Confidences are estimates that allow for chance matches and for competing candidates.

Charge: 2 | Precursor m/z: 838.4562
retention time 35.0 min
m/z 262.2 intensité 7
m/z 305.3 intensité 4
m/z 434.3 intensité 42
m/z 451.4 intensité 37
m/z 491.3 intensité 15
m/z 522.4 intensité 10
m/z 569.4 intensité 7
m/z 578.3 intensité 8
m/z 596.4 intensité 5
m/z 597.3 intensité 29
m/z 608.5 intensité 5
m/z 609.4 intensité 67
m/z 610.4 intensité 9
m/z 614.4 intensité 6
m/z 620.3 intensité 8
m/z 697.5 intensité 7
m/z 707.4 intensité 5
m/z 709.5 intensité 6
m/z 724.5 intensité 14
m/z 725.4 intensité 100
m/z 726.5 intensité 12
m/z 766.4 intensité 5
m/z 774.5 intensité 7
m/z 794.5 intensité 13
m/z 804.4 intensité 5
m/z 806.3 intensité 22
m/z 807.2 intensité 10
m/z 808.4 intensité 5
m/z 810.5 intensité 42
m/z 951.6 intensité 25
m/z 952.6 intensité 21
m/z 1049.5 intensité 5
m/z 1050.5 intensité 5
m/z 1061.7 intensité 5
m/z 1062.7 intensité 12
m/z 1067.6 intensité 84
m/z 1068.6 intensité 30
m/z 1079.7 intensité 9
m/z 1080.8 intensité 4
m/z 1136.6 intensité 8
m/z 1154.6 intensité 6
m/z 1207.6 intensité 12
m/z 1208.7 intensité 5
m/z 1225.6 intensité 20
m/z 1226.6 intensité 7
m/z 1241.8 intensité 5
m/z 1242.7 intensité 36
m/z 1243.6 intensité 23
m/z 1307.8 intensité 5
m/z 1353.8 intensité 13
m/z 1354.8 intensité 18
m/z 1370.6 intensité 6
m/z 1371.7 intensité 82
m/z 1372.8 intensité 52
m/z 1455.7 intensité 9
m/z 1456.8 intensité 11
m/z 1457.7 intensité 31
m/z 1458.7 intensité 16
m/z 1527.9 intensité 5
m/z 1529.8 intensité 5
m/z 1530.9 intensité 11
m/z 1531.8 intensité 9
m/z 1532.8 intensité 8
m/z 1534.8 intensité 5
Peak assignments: 451.4 = y1, 522.4 = y2, 609.4 = y3, 724.5 = y4, 951.6 = y6, 1079.7 = y7, 1242.7 = y8, 434.3 = b1, 597.3 = b2, 725.4 = b3, 952.6 = b5, 1067.6 = b6, 1154.6 = b7, 1225.6 = b8, 1061.7 = y7-H2O, 1062.7 = y7-NH3, 1049.5 = b6-H2O, 1136.6 = b7-H2O, 1207.6 = b8-H2O, 569.4 = a2, 697.5 = a3, 810.5 = a4, 610.4 = y3 isotope, 726.5 = b3 isotope, 1068.6 = b6 isotope, 1080.8 = y7 isotope, 1226.6 = b8 isotope, 1243.6 = y8 isotope
Hits:
- [+304.2054]-EYQLNDSAK[+304.2054] - 99%
Mods: an iTRAQ 8-plex tag on the N-terminus and an iTRAQ 8-plex tag on K9 | Chemical formula: C59[13C]14H118N18[15N]2O24 | Calculated mass: 1674.9038 Da | Matched intensity: 61% | Backbone bonds with an ion: 7 of 8 | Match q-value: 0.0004 | Protein match: Guanine nucleotide-binding protein G(o) subunit alpha (Gnao1, P59215) | Observed mass: 1674.898 Da | Order not fixed by the main ion series: L4-N5

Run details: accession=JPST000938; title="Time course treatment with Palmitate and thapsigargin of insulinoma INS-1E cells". Sample from Rattus rattus. The digest was prepared with trypsin. Which instrument and fragmentation? LTQ Orbitrap Velos and CID. Fragments were measured at unit resolution, so match them within 0.5 m/z.